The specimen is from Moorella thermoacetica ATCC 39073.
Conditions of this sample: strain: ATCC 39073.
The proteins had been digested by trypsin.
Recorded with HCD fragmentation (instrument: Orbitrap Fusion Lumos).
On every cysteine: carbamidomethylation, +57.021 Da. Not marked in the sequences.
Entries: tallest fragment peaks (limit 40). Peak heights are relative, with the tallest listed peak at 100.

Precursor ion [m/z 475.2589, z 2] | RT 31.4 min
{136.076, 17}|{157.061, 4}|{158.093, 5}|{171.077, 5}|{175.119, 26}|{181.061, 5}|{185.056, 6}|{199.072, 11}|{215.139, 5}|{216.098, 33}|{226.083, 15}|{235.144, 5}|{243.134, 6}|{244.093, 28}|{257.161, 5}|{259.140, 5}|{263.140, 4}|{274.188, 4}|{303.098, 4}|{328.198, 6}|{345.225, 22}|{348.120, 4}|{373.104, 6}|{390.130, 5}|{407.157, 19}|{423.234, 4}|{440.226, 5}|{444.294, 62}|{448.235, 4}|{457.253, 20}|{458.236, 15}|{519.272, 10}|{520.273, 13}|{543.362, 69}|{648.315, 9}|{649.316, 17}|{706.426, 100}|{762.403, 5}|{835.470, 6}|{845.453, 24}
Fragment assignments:
ion	m/z
y1	175.119
y2	274.188
y3	345.225
y4	444.294
y5	543.362
y6	706.426
y7	835.470
b2	244.093
b3	407.157
y1-NH3	158.093
y2-NH3	257.161
y3-NH3	328.198
b2-H2O	226.083
b3-NH3	390.130
a2	216.098
int(YV-CO)	235.144
int(YV)	263.140
imm. Y	136.076
Likeliest peptide: NEYVVAVR, probability 99%
PTMs: none
Calculated monoisotopic mass: 948.5029 Da
Mass error: +0.4 ppm
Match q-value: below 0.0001
Measured neutral mass: 948.503 Da